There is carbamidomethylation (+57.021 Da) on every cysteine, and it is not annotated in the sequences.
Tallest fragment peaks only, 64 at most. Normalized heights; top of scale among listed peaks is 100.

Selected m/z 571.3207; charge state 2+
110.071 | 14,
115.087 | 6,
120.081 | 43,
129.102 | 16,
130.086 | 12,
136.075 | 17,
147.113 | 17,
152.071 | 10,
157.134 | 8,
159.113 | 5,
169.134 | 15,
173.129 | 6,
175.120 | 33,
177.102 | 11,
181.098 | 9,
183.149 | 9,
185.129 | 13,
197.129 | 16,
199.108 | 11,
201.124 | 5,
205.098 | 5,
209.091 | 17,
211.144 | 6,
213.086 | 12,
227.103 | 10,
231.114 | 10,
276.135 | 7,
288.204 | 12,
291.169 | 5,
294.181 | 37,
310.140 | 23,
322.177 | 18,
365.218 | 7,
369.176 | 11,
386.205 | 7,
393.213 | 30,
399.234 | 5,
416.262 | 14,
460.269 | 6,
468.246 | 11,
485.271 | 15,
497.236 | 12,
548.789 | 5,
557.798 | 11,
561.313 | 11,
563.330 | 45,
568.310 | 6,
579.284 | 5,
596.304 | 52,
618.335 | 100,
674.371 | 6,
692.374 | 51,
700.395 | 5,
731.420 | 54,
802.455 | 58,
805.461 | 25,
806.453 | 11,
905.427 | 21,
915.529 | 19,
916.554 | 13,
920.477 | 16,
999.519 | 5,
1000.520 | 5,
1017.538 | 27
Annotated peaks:
  618.335 y5
  802.455 y7
  731.420 y6
  175.120 y1
  393.213 b4-H2O
  915.529 y8
  322.177 b3-H2O
  209.091 b2-H2O
  561.313 y4
  199.108 a2
  227.103 b2
  460.269 y3
Assignment: EPIALGTWVR, 99%
Mods: none
Chemical formula: C53H84N14O14
Theoretical neutral mass: 1140.6291 Da
Cleavages seen: 7 of 9
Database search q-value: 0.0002
Protein: Agrin (Agrn, A2ASQ1)
Position in protein: 1599-1608
Neutral mass: 1140.627 Da
Probable co-eluting peptide: VPVGDQPPDIEFQIR, charge 3, m/z 570.63; its peaks: b2 197.129, y2 288.204, y3 416.262, b5 468.246, y4 563.330, b6 596.304, y5 692.374, y6 805.461, y8 1017.538

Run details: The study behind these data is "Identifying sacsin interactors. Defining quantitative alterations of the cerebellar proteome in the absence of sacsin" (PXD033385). The study's record names Homo sapiens and Mus musculus. Sample conditions: strain: C57BL/6; material: cerebellum; genotype: wild type; extract: whole tissue lysate (8 M urea); method: Orbitrap Exploris 480. enzyme=trypsin. Fragmentation was done with HCD.